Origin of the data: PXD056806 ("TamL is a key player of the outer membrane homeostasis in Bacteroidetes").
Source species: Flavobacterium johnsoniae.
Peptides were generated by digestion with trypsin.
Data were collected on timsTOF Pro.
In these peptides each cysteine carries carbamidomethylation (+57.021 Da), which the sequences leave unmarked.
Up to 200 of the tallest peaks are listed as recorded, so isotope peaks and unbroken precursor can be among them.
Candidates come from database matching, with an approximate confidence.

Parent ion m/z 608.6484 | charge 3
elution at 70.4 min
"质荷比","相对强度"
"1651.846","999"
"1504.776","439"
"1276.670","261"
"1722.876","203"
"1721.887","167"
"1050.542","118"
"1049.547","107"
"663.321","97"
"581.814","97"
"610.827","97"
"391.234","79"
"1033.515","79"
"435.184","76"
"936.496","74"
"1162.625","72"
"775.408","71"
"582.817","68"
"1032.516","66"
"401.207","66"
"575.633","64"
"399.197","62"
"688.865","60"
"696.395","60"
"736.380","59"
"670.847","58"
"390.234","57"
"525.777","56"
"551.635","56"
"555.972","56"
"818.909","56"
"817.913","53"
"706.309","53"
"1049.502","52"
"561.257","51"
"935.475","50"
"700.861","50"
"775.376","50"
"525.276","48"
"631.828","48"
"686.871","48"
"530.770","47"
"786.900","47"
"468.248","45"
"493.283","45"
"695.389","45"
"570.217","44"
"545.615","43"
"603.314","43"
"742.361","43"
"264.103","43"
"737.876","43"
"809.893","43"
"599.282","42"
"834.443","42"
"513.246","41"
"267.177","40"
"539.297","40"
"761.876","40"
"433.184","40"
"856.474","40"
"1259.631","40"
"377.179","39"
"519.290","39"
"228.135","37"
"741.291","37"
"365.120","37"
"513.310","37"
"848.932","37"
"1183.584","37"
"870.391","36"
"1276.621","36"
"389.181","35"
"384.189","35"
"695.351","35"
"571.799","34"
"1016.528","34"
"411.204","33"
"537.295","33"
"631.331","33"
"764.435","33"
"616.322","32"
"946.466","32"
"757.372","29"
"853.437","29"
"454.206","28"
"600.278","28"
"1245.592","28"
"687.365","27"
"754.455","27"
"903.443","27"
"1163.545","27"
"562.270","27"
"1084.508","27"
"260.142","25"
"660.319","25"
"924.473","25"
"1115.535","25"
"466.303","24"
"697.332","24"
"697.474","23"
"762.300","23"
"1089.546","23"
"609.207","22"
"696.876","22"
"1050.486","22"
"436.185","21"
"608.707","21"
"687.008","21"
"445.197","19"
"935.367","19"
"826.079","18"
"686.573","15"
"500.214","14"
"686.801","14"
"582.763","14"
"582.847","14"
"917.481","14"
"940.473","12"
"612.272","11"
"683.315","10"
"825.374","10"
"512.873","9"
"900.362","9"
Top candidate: TAFDINLNGNNLFDKK
Reliability: near certain, 99%
Lower-ranked matches: none close
Theoretical neutral mass: 1822.9214 Da
Mass error: +1.1 ppm
From protein: Iron complex outermembrane recepter protein (SAMN05444388_101631, A0A1M5H058)
Location: 692-707
Residues the ladder does not order: N11-L12, D14-K16
Peak labels: y3 = 390.23; y4 = 537.30; y6 = 764.44; y8++ = 468.25; y9 = 1049.55; y9++ = 525.28; y10 = 1162.63; y10++ = 581.81; y11 = 1276.67; y12++ = 695.39; y13 = 1504.78; y14 = 1651.85; y15 = 1722.88; b4 = 435.18; b7 = 775.41; b9 = 946.47; y4-H2O = 519.29; y8-H2O = 917.48; y9-NH3 = 1032.52; y11-NH3 = 1259.63; y12-NH3++ = 686.87; y14-NH3++ = 817.91; y15-NH3++ = 853.44; int(IN) = 228.14; int(NLNG) = 399.20; b4 13C = 436.19; y9++ 13C = 525.78; y9-NH3 13C = 1033.52; y9 13C = 1050.54